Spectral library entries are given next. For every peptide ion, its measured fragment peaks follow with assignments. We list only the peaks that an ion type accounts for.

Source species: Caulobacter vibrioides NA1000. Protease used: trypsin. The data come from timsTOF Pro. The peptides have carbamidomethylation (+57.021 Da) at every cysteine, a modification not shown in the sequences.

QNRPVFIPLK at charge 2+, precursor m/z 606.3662
260.193	3	y2
298.167	1	b5++
357.251	29	y3
363.183	1	b6-NH3++
371.701	1	b6++
381.206	1	b3-H2O
382.185	3	b3-NH3
399.209	3	b3
468.267	1	b8-NH3++
533.319	1	b9++
595.324	3	b5
597.356	4	precursor-H2O++
597.859	8	precursor-NH3++
598.357	10	precursor-NH3++ 13C
725.376	2	b6-NH3
742.399	20	b6
813.524	1	y7
827.493	27	a7
837.470	2	b7-H2O
838.457	2	b7-NH3
855.481	47	b7
952.544	5	b8
1037.628	5	a9
1065.623	2	b9
1211.725	100	precursor
Estimated confidence: high

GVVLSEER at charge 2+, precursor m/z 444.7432
217.081	1	internal SE
256.164	4	b3
287.133	2	y2-NH3
304.161	16	y2
416.172	2	y3-NH3
433.204	5	y3
502.232	3	y4-H2O
520.235	76	y4
615.310	2	y5-H2O
633.321	100	y5
732.391	42	y6
Estimated confidence: high

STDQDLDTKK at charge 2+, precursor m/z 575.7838
244.094	4	internal DQ
275.206	2	y2
286.102	13	b3-H2O
304.111	4	b3
359.122	7	internal DQD
376.256	7	y3
529.186	4	b5-H2O
566.776	15	precursor-H2O++
586.351	4	y5-H2O
604.362	19	y5
642.270	2	b6-H2O
719.388	24	y6
829.443	9	y7-H2O
830.426	27	y7-NH3
847.452	33	y7
945.456	5	y8-NH3
962.483	77	y8
1045.517	5	y9-H2O
1063.527	18	y9
1150.559	100	precursor
Estimated confidence: high